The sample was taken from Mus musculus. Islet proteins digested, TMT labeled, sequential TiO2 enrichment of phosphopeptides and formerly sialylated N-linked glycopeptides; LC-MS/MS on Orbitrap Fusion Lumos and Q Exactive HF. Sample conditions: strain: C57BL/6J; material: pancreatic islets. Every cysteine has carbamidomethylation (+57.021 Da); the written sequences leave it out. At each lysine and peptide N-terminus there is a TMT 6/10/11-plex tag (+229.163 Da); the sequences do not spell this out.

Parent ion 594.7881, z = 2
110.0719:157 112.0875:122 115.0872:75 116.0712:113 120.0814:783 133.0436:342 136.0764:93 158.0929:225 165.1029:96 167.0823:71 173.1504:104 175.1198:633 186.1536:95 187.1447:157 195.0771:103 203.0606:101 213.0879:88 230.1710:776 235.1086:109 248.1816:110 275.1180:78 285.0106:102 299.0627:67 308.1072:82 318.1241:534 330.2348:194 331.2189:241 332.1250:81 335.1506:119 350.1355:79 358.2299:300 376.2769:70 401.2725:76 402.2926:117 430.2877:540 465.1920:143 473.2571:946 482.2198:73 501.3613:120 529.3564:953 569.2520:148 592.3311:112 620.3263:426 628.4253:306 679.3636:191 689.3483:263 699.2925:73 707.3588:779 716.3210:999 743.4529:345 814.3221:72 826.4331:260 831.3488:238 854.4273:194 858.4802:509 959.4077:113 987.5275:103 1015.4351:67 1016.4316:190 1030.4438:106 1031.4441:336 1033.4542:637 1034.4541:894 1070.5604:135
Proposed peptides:
1. QN(+0.98)FSFCR (high)
Modified residues: deamidation on N2
Formula: C49[13C]4H78N13[15N]O15S
Calculated monoisotopic mass: 1187.5596 Da
Matched intensity: 55%
Backbone bonds with an ion: 6 of 6
Source protein: Lysosomal alpha-mannosidase (Man2b1, O09159)
Location: 488-494
Observed mass: 1187.562 Da
Residues whose order the peaks leave open: none
Assignments:
110.0719 157 ?
112.0875 122 immonium R-NH3
115.0872 75 ?
116.0712 113 ?
120.0814 783 immonium F
133.0436 342 immonium C(cam)
136.0764 93 ?
158.0929 225 y1-NH3
165.1029 96 ?
167.0823 71 ?
173.1504 104 ?
175.1198 633 y1
186.1536 95 ?
187.1447 157 ?
195.0771 103 ?
203.0606 101 ?
213.0879 88 ?
230.1710 776 tag ion
235.1086 109 int. FS
248.1816 110 ?
275.1180 78 ?
285.0106 102 ?
299.0627 67 ?
308.1072 82 int. FC
318.1241 534 y2-NH3
330.2348 194 a1
331.2189 241 ?
332.1250 81 int. N(+0.98)FS-H2O
335.1506 119 y2
350.1355 79 int. N(+0.98)FS
358.2299 300 b1
376.2769 70 ?
401.2725 76 ?
402.2926 117 ?
430.2877 540 ?
465.1920 143 y3-NH3
473.2571 946 b2
482.2198 73 y3
501.3613 120 ?
529.3564 953 ?
569.2520 148 y4
592.3311 112 a3
620.3263 426 b3
628.4253 306 ?
679.3636 191 a4
689.3483 263 b4-H2O
699.2925 73 y5-NH3
707.3588 779 b4
716.3210 999 y5
743.4529 345 ?
814.3221 72 y6-NH3
826.4331 260 a5
831.3488 238 y6
854.4273 194 b5
858.4802 509 ?
959.4077 113 ?
987.5275 103 ?
1015.4351 67 ?
1016.4316 190 ?
1030.4438 106 ?
1031.4441 336 ?
1033.4542 637 ?
1034.4541 894 ?
1070.5604 135 ?